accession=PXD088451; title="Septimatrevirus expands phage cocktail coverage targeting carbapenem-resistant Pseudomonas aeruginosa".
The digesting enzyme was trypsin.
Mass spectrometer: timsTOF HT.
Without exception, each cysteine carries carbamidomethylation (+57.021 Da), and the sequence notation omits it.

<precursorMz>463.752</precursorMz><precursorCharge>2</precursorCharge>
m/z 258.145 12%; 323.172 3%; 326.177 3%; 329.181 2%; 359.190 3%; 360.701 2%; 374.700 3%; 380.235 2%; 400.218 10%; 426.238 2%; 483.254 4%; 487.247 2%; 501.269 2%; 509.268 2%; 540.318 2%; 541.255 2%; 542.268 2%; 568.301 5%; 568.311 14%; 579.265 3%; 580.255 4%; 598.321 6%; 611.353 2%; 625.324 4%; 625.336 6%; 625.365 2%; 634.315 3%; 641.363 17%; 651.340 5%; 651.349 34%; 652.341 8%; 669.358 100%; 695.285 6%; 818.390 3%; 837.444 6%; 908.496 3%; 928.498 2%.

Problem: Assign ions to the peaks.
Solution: 258.15 [y(3)], 326.18 [b(7)-H2O²⁺], 329.18 [b(3)], 359.19 [y(4)], 374.70 [b(8)-H2O²⁺], 400.22 [b(4)], 509.27 [y(6)-H2O], 568.31 [b(6)], 598.32 [y(7)], 641.36 [a(7)], 651.35 [b(7)-H2O], 652.34 [b(7)-NH3], 669.36 [b(7)], 837.44 [b(9)]

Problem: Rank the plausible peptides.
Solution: {"KAEAPATPAA": "99%"}

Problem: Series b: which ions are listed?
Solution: b3, b4, b6, b7 and b9.